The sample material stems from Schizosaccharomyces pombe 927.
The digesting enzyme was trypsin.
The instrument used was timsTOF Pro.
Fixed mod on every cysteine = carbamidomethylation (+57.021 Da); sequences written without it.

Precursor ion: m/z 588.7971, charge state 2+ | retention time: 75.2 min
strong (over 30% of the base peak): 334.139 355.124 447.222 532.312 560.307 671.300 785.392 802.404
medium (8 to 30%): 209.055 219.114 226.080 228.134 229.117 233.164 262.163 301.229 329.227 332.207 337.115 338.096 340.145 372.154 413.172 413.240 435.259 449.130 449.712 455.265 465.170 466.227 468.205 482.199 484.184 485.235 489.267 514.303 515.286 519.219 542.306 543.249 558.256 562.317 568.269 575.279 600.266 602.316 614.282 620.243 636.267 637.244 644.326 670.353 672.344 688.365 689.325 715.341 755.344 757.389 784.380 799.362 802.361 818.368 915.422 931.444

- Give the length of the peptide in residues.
  10 amino acid residues.

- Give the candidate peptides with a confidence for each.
  LFADLQNEQV
Confidence: 99%
Alternatives: none

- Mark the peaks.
  - b4, 447.222
- b5, 560.307
- b6, 688.365
- b7, 802.404
- b8, 931.444
- y2-H2O, 228.134
- y2-NH3, 229.117
- y5-NH3, 600.266
- b6-H2O, 670.353
- b7-NH3, 785.392
- a2, 233.164
- a5, 532.312
- internal FAD, 334.139
- internal LQNE, 485.235

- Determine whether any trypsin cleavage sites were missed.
  The peptide contains none.

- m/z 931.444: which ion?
  The ion b8 gives the peak at m/z 931.444; it corresponds to the first 8 residues (LFADLQNE), charge 1+.

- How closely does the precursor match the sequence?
  The theoretical m/z is 588.7984, which gives an error of -2.2 ppm.